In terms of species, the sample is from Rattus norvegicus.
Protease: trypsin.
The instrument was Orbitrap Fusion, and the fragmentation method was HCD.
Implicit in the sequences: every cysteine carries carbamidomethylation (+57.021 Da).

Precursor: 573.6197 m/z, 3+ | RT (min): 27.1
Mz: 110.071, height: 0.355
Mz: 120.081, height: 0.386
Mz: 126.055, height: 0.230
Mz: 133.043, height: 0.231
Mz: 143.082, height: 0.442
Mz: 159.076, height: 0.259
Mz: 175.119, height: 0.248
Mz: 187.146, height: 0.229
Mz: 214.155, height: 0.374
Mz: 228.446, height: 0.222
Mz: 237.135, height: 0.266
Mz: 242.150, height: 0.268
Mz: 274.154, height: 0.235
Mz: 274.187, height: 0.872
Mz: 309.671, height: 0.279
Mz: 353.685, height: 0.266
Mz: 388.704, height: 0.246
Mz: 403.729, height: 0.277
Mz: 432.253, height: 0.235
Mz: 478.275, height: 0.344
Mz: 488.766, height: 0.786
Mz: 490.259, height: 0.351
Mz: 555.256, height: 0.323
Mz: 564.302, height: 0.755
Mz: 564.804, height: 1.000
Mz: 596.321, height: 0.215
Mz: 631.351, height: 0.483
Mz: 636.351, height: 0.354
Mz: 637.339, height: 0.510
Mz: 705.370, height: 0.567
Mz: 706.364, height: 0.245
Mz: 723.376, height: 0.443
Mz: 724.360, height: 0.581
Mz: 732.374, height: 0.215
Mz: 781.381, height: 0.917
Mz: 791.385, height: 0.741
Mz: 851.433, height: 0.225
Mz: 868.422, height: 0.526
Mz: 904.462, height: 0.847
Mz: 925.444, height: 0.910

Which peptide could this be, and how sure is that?
1. HVLQSASAGSGSFTDVR (0.99)

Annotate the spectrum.
y7 at 781.381, y9 at 925.444, y2 at 274.187, y16^2 at 791.385, y6 at 724.360, b7-H2O at 705.370, y8 at 868.422, y5 at 637.339, b7 at 723.376, imm(F) at 120.081, internal-LQ-CO at 214.155, imm(H) at 110.071, b6 at 636.351, y4 at 490.259, b4 at 478.275, b6-H2O^2 at 309.671, internal-LQ at 242.150, b2 at 237.135, b7-NH3^2 at 353.685, internal-SA at 159.076, y1 at 175.119, b8-H2O^2 at 388.704, b5-H2O^2 at 274.154, b9 at 851.433

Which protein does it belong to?
Fibronectin (Fn1, P04937), residues 274 to 290.